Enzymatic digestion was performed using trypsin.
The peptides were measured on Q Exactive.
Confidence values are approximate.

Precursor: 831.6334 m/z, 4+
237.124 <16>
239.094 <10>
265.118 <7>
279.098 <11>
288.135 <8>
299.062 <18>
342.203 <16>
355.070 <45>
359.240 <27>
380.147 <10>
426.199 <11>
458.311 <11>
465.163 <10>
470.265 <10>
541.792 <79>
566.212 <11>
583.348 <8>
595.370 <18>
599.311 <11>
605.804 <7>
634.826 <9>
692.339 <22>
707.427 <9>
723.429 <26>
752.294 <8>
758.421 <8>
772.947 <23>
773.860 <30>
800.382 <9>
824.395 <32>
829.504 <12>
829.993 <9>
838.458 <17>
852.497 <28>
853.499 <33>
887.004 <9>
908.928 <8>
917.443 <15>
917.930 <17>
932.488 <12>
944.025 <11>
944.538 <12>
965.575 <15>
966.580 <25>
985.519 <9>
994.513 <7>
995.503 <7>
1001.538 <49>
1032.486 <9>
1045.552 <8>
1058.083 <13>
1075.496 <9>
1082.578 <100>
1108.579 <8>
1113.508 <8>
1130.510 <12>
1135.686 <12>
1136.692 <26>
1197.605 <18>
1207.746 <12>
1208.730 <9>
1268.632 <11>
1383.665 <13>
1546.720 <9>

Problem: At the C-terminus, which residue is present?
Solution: R = arginine.

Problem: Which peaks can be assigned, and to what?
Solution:
359.240	y3
458.311	y4
595.370	y5
723.429	y6
838.458	y7
985.519	y8
1082.578	y9
541.792	y9++
1197.605	y10
599.311	y10++
1268.632	y11
634.826	y11++
1383.665	y12
692.339	y12++
1546.720	y13
773.860	y13++
824.395	y14++
917.443	y15++
800.382	b8
1130.510	b11
908.928	y15-NH3++
426.199	b5-NH3
237.124	internal TY-CO
265.118	internal TY
279.098	internal YD
288.135	internal WT
380.147	internal TYD
465.163	internal YDAD

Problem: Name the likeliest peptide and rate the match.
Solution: ALGSNLEDWSGMGTAWTYDADPFDQHVAIR (confidence 99%)

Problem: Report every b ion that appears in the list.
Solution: b8 and b11.